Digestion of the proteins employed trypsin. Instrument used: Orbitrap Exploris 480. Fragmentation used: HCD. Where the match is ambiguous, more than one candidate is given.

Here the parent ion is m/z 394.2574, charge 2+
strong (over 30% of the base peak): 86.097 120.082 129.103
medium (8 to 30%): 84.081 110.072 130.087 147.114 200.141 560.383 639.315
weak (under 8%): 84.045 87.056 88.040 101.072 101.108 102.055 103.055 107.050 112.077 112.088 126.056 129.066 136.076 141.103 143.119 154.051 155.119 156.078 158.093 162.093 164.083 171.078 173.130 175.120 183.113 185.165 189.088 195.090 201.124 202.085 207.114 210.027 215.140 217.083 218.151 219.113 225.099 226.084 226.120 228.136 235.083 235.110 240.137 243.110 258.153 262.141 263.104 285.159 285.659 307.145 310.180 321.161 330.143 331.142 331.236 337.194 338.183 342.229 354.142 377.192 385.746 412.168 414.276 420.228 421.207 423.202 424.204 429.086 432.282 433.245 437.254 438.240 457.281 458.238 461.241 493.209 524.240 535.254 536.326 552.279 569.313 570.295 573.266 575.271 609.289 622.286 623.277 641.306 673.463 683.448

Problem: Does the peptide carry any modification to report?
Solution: No.

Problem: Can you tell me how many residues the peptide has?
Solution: 7 amino acid residues.

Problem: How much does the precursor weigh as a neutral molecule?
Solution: The value is 786.500 Da, the product of (m/z − 1.00728) and 2.

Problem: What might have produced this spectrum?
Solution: NLKTLAK
Probability: 0.99

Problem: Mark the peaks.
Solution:
K-NH3 immonium	84.081
L/I immonium	86.097
a1	87.056
K immonium	101.108
y1-H2O	129.103
y1-NH3	130.087
y1	147.114
a2	200.141
y2-NH3	201.124
y2	218.151
b2	228.136
y3	331.236
p-NH3++	385.746
y4-H2O	414.276
y4	432.282
b4	457.281
y5	560.383
y6	673.463

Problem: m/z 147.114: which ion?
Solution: The signal at m/z 147.114 is annotated y1: the last residue (K), charge 1+.

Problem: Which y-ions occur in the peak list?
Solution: y1, y2, y3, y4, y5 and y6.